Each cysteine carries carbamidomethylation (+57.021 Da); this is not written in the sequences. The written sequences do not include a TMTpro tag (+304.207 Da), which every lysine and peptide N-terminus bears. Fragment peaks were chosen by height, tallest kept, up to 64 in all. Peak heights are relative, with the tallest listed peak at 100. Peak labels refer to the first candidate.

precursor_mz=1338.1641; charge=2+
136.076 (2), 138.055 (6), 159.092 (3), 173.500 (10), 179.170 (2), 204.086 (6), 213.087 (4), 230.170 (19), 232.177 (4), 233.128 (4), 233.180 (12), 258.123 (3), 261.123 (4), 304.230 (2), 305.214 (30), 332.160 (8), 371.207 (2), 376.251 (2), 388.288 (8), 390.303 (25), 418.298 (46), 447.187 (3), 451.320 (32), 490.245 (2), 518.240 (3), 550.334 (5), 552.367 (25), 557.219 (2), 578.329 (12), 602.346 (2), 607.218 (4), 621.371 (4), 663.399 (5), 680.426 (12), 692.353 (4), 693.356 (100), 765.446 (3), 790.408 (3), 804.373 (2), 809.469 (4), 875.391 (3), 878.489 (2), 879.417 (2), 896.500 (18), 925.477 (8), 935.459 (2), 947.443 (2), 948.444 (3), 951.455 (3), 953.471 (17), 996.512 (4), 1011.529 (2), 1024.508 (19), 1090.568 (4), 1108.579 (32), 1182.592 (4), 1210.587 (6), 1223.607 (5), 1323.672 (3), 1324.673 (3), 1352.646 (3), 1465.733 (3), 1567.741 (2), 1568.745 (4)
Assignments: 451.32 (y1), 552.37 (y2), 680.43 (y3), 809.47 (y4), 896.50 (y5), 1011.53 (y6), 1108.58 (y7), 1223.61 (y8), 1352.65 (y9), 1465.73 (y10), 418.30 (b1), 578.33 (b2), 693.36 (b3), 790.41 (b4), 953.47 (b5), 1024.51 (b6), 1210.59 (b7), 1323.67 (b8), 1567.74 (b10), 663.40 (y3-17), 878.49 (y5-18), 1090.57 (y7-18), 935.46 (b5-18), 390.30 (a1), 550.33 (a2), 925.48 (a5), 996.51 (a6), 1182.59 (a7), 213.09 (int. DP), 233.13 (int. PY-28), 258.12 (int. AW), 261.12 (int. PY), 332.16 (int. PYA), 371.21 (int. AWL), 447.19 (int. DPYA), 518.24 (int. PYAW), 557.22 (int. PDSEQ), 136.08 (immonium Y), 159.09 (immonium W), 305.21 (cleaved tag), 1324.67 (b8 13C)
Potential peptides: {"ICDPYAWLEDPDSEQTK": "99%"}
Formula: C106[13C]14H181N23[15N]4O39S | Matched intensity: 81% | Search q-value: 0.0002 | Protein: Prolyl endopeptidase (Prep, O70196) | Position in protein: 24-40 | Taxon: Rattus norvegicus | Neutral mass: 2674.314 Da

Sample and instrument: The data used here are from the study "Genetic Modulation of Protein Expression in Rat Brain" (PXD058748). The sample under study is from Rattus norvegicus. The peptides come from proteins digested with trypsin. The peptide ions were fragmented by HCD; the mass spectrometer was Orbitrap Fusion.